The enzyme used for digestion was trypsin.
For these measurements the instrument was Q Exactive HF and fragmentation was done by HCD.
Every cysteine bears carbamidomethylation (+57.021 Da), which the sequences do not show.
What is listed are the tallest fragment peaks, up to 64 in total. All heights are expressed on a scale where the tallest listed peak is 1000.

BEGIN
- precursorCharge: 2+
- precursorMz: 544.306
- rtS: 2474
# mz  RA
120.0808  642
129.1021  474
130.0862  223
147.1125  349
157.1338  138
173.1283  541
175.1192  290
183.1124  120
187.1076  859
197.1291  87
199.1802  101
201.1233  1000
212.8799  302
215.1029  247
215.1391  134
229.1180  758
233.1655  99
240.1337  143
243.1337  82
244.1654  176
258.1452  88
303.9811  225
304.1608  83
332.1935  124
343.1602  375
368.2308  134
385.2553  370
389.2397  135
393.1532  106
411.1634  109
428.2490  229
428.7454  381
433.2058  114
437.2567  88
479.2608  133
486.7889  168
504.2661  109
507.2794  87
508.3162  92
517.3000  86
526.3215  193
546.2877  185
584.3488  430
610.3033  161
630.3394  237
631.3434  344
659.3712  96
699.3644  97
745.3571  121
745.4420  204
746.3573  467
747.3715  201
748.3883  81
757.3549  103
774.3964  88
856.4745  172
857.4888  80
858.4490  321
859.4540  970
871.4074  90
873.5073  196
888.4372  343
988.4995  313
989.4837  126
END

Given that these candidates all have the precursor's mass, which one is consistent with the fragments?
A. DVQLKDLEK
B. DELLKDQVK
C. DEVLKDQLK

Answer: A
Matching b and y ions: 10 for A, 2 for B and 2 for C.

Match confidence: 99%
Ion assignments: 147.1125 -> y1, 389.2397 -> y3, 504.2661 -> y4, 745.4420 -> y6, 873.5073 -> y7, 437.2567 -> y7^2, 486.7889 -> y8^2, 215.1029 -> b2, 343.1602 -> b3, 699.3644 -> b6, 129.1021 -> y1-H2O, 130.0862 -> y1-NH3, 258.1452 -> y2-H2O, 856.4745 -> y7-NH3, 428.2490 -> y7-H2O^2, 428.7454 -> y7-NH3^2, 187.1076 -> a2